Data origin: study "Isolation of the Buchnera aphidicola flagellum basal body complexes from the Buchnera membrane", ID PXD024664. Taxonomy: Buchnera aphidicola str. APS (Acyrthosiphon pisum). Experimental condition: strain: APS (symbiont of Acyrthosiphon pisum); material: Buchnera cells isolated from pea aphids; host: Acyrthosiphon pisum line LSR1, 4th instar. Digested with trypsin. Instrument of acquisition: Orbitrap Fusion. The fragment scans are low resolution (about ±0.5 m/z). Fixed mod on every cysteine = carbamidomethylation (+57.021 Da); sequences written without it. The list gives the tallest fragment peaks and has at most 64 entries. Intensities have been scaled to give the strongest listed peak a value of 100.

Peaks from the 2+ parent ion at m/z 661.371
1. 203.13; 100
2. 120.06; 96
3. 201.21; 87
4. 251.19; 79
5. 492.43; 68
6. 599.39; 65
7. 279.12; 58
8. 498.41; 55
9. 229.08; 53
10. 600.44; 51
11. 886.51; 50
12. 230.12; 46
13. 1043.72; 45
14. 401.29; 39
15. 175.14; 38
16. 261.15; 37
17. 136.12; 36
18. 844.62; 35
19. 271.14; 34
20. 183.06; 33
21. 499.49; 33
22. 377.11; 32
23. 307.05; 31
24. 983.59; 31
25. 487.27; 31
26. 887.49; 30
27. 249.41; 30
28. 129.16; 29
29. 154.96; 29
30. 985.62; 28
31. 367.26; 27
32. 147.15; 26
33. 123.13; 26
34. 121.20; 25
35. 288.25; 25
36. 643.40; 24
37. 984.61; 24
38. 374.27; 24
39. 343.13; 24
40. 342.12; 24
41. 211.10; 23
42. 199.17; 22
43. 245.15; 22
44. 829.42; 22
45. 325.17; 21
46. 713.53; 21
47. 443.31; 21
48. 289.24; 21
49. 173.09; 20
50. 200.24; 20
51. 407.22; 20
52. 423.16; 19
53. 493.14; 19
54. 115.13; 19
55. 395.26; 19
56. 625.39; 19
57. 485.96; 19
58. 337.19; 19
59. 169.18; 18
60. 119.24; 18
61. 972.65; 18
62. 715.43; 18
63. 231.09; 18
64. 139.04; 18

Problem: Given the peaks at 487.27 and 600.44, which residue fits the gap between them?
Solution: The residue matching the gap of 113.17 is leucine or isoleucine (L/I), residue mass 113.08.

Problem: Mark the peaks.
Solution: 147.15 = y1; 261.15 = y2; 374.27 = y3; 487.27 = y4; 600.44 = y5; 713.53 = y6; 844.62 = y7; 972.65 = y8; 1043.72 = y9; 279.12 = b2; 129.16 = y1-H2O; 251.19 = a2

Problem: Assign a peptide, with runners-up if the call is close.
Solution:
1) FMAQMILLLNK [0.99]

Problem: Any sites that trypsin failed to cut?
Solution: Zero missed sites.

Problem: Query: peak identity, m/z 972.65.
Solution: m/z 972.65: y8, the last 8 residues (QMILLLNK), charge 1+.